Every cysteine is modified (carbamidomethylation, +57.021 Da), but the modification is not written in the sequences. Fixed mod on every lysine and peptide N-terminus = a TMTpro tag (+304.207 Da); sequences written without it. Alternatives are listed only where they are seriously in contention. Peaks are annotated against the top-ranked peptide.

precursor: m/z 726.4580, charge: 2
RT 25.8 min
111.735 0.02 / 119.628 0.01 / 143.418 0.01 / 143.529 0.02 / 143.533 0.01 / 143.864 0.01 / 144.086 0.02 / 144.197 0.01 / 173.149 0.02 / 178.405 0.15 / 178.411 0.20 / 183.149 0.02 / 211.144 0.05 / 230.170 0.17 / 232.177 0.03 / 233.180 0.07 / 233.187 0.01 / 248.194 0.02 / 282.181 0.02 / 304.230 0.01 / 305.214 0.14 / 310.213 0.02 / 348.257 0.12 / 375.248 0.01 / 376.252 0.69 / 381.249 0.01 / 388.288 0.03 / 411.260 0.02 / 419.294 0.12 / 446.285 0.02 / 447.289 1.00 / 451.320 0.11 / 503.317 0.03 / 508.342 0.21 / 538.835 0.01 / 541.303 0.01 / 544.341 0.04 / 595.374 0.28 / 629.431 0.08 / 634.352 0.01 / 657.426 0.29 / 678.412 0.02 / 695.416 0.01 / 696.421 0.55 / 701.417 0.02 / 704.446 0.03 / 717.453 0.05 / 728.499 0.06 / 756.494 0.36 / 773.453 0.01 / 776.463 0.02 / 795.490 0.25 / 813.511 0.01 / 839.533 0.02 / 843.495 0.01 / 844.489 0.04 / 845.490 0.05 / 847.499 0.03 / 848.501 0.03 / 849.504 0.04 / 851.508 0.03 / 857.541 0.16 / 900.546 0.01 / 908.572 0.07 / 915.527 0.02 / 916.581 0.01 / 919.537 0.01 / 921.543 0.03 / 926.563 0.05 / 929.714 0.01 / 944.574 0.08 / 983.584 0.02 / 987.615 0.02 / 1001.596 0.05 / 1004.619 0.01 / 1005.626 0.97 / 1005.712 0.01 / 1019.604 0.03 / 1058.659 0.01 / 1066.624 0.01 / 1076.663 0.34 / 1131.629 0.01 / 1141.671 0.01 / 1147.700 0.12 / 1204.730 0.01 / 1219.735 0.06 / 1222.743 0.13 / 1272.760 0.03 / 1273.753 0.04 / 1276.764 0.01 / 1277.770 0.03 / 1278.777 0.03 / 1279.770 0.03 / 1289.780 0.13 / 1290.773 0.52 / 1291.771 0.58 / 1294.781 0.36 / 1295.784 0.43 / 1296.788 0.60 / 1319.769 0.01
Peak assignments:
447.289 → b2
1005.626 → y7
376.252 → b1
696.421 → y4
756.494 → b5
1076.663 → y8
657.426 → b4
595.374 → y3
795.490 → y5
508.342 → y2
857.541 → b6
305.214 → whole tag
419.294 → a2
348.257 → a1
451.320 → y1
944.574 → b7
629.431 → a4
908.572 → y6
728.499 → a5
717.453 → precursor-18^2+
1001.596 → b8
211.144 → internal PL
926.563 → b7-18
544.341 → b3
503.317 → y7^2+
983.584 → b8-18
987.615 → y7-18
282.181 → internal APL
183.149 → internal PL-28
839.533 → b6-18
310.213 → internal PLV
411.260 → internal PLVT
678.412 → y4-18
916.581 → a7
381.249 → internal APLV
1058.659 → y8-18
538.835 → y8^2+
Sequence: AAPLVTSGK, very strong, 99%
PTMs: only the fixed ones
Formula: C53[13C]14H116N12[15N]4O18
Share of listed intensity explained: 58%
Bonds covered: 8 of 8
From protein: Ubiquitin-associated protein 2 (UBAP2, Q5T6F2)
Location: 784-792
Observed mass: 1450.901 Da

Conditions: Sample from Homo sapiens. Experimental condition: strain: HCT116; material: cell lysate; extract: soluble fraction after 48-58 °C heat gradient; multiplexed treatments: water control, O-acetyl-ADP-ribose, ADP-ribose, nicotinamide, NAD, AMP (1 mM each). Digestion protease: trypsin. Spectra were recorded on Orbitrap Fusion Lumos using HCD fragmentation.